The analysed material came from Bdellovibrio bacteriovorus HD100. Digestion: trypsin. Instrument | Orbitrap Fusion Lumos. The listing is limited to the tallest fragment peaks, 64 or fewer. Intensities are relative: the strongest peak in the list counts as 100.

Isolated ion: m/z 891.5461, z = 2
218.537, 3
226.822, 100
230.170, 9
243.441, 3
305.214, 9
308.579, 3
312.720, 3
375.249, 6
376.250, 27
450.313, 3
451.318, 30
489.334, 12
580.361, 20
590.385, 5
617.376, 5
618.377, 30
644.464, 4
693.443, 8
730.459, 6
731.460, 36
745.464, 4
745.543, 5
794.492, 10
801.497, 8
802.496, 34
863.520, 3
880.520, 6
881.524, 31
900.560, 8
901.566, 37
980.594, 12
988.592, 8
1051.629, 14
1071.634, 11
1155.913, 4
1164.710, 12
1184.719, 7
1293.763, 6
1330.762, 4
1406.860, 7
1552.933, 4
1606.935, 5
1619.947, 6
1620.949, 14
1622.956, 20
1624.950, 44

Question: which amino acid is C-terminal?
K (lysine).

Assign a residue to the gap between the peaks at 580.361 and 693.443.
Measured gap 113.082 versus residue mass 113.084: a match to leucine or isoleucine (L/I).

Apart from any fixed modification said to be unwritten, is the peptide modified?
Yes, this peptide has a TMTpro tag on the N-terminus and a TMTpro tag on K11.

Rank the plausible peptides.
[+304.2071]-ALELAVSTIEK[+304.2071]
Conf.: confident

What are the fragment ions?
451.32 [y1] | 580.36 [y2] | 693.44 [y3] | 794.49 [y4] | 881.52 [y5] | 980.59 [y6] | 1051.63 [y7] | 1164.71 [y8] | 1293.76 [y9] | 376.25 [b1] | 489.33 [b2] | 618.38 [b3] | 731.46 [b4] | 802.50 [b5] | 901.57 [b6] | 988.59 [b7] | 863.52 [y5-H2O] | 1071.63 [b8-H2O] | 1184.72 [b9-H2O] | 590.39 [a3] | 305.21 [cleaved tag]